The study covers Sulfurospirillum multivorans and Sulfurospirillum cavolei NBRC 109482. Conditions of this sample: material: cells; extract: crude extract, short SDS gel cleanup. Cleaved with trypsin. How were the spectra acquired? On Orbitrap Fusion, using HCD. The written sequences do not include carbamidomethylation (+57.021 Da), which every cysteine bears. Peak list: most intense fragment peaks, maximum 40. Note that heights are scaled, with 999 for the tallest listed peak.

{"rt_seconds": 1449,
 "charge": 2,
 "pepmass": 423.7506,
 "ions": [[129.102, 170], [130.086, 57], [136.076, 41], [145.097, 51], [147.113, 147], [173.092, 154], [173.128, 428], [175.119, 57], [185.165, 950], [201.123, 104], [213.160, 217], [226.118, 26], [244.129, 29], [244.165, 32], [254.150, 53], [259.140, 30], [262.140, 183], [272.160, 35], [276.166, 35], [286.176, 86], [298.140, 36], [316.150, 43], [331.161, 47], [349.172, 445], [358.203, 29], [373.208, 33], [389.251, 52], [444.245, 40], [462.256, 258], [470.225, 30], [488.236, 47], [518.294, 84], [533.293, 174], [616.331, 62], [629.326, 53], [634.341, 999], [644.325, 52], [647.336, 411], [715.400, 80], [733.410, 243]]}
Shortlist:
#1 IVTALSDK, almost certain
PTMs: none; Monoisotopic mass: 845.4858 Da; Error: +1.0 ppm; Backbone bonds with an ion: 7 of 7; Observed mass: 845.487 Da
Fragment matches: 129.102 (y1-H2O); 130.086 (y1-NH3); 145.097 (internal-TA-CO); 147.113 (y1); 173.092 (internal-TA); 173.128 (internal-VT-CO); 185.165 (a2); 201.123 (internal-VT); 213.160 (b2); 244.129 (y2-H2O); 254.150 (internal-VTA-H2O); 262.140 (y2); 272.160 (internal-VTA); 286.176 (internal-TAL); 298.140 (internal-LSD-H2O); 316.150 (internal-LSD); 331.161 (y3-H2O); 349.172 (y3); 358.203 (y7-H2O++); 373.208 (internal-TALS); 444.245 (y4-H2O); 462.256 (y4); 533.293 (y5); 616.331 (y6-H2O); 634.341 (y6); 715.400 (y7-H2O); 733.410 (y7)